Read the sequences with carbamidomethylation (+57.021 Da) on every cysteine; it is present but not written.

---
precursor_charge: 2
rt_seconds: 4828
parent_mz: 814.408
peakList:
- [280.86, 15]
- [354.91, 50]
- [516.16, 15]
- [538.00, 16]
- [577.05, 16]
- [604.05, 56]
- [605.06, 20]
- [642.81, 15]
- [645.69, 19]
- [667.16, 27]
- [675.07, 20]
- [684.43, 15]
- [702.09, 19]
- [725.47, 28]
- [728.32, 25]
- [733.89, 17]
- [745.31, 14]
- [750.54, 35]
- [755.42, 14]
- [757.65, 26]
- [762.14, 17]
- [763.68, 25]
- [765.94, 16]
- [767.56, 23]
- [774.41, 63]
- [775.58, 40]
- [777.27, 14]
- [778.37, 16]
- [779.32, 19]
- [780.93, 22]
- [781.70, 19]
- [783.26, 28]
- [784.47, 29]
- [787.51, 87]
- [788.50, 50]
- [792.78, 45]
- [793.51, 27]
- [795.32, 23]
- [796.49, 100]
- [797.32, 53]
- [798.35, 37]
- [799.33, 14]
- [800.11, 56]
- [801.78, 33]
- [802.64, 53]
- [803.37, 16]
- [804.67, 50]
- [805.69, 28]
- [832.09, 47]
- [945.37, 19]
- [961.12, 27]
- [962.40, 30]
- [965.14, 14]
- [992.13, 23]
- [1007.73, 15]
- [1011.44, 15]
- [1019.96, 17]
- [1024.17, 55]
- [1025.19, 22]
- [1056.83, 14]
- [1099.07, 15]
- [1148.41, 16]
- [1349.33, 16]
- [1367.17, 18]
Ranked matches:
  [-17.0265]-QLITDLEEVDEVNK (50%)
  [-17.0265]-QLLTDLEEVDEVNK (50%)
Matched peaks, assuming the first: y5 at 604.05 | b9 at 1024.17 | y7 at 832.09 | y8 at 961.12 | b6 at 667.16 | b9 13C at 1025.19 | y5 13C at 605.06 | y11^2 at 645.69 | y12^2 at 702.09 | b12-H2O at 1349.33

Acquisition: Proteolytic enzyme: trypsin. Acquired with CID fragmentation. Fragments were measured at unit resolution, so match them within 0.5 m/z.